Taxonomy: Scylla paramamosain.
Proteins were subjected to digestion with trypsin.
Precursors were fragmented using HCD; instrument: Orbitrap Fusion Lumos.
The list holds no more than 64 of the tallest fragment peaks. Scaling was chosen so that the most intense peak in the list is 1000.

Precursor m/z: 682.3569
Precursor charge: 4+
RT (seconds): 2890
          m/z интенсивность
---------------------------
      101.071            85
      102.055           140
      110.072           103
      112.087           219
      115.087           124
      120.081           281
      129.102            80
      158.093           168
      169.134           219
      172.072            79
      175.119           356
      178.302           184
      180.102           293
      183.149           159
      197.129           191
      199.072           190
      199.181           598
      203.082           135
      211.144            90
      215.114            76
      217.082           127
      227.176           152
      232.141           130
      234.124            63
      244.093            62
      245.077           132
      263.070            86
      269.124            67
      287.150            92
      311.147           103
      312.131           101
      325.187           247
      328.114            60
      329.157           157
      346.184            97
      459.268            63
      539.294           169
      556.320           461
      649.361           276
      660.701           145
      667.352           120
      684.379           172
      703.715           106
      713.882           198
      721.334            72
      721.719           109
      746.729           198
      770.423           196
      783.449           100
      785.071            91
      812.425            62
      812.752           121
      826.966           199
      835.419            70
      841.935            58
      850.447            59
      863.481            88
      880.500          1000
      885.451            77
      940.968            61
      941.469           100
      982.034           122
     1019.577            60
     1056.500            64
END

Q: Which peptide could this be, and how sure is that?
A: ILM[Oxidation]DEEGNRLIENFRPVQPLNGR
ID confidence: almost certain
Other contenders: none in contention

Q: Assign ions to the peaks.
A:
ion	m/z
imm. Q	101.071
imm. E	102.055
imm. R-NH3	112.087
imm. F	120.081
y1-NH3	158.093
internal PV-CO	169.134
internal GN	172.072
y1	175.119
internal PL-CO	183.149
internal PV	197.129
a2	199.181
internal PL	211.144
y2-NH3	215.114
internal DE-CO	217.082
b2	227.176
y2	232.141
internal EN	244.093
internal DE	245.077
internal M[Oxidation]D	263.070
internal PVQ	325.187
y3-NH3	329.157
y3	346.184
y4	459.268
y5-NH3	539.294
y5	556.320
y11++	649.361
y17+++	660.701
y6-NH3	667.352
y6	684.379
y18+++	703.715
y12++	713.882
y19+++	746.729
y13++	770.423
y7	783.449
y20+++	785.071
y14++	826.966
y8-NH3	863.481
y8	880.500
y17-NH3++	982.034
y9-NH3	1019.577

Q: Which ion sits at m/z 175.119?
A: m/z: 175.119 | Ion: y1 | Description: the last residue (R), charge 1+

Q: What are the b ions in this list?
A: b2.

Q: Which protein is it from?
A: Carbonic anhydrase (O3P69_006338, A0AAW0U2T6), residues 162 to 184.

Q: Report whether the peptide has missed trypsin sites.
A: Uncut after R9; total 1.